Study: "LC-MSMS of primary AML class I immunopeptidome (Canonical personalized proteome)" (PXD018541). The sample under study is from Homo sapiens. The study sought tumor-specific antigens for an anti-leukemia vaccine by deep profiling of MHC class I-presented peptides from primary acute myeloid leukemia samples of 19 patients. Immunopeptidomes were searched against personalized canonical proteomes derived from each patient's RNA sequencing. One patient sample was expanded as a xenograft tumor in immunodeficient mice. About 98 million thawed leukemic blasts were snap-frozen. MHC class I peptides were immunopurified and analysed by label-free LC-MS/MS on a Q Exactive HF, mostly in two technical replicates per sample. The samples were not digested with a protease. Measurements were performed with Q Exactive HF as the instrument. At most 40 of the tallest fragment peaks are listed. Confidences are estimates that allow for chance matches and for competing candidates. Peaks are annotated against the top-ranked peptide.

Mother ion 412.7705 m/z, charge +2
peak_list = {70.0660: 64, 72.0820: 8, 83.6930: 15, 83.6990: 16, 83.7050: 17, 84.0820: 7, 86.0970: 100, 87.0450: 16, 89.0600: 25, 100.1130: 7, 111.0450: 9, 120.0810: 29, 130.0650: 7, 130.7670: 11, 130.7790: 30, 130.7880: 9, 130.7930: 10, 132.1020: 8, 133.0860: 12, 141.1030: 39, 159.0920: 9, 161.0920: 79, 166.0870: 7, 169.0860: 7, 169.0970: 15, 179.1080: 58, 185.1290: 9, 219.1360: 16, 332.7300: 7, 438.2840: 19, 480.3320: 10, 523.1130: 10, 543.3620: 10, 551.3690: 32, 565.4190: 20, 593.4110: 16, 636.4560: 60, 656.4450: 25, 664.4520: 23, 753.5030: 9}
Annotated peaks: 161.09 -> y2 +AA, 543.36 -> y5 +RLI, 656.45 -> y6 +L, 753.50 -> y7 +P, 169.10 -> b2 +AP, 438.28 -> b4 +LR, 551.37 -> b5 +L, 664.45 -> b6 +I, 332.73 -> b6++, 141.10 -> a2, 636.46 -> a6, 185.13 -> internal-IA, 480.33 -> internal-PLRL, 593.41 -> internal-PLRLI, 70.07 -> imm. P, 86.10 -> imm. L/I
Possible identities:
- APLRLIAA (0.99)
Mods: none
Chemical formula: C38H69N11O9
Calculated monoisotopic mass: 823.5280 Da
Mass error: -1.8 ppm
Protein: Midasin (MDN1, Q9NU22)
Protein's organism: Homo sapiens
Observed mass: 823.526 Da